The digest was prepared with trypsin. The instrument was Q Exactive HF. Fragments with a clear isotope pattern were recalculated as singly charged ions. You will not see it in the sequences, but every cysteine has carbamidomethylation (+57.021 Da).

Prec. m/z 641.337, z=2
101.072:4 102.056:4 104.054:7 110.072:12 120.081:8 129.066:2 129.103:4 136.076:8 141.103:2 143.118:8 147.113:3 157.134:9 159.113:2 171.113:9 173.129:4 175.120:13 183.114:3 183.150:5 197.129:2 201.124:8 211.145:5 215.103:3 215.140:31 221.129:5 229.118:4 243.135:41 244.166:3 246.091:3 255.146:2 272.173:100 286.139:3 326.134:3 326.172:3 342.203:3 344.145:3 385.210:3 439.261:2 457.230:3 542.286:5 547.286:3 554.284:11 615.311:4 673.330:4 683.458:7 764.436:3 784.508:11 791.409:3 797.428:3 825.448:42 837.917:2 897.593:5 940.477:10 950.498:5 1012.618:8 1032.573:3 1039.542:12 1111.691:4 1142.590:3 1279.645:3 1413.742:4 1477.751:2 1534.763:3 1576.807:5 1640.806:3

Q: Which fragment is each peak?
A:
mz,ion
175.120,y1
272.173,y2
615.311,y5
825.448,y7
940.477,y8
1039.542,y9
243.135,b2
342.203,b3
457.230,b4
554.284,b5
255.146,y2-NH3
215.140,a2
183.150,PL-CO internal
201.124,EV-CO internal
211.145,PL internal
215.103,VD internal
229.118,EV internal
326.134,EVD-H2O internal
326.172,DPL internal
344.145,EVD internal
102.056,imm. E

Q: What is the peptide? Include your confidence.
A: LEVDPLLDDPR, probability 0.99

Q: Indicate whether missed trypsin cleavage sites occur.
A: No.

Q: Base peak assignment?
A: The peak at m/z 272.173 comes from y2, that is, the last 2 residues (PR), charge 1+.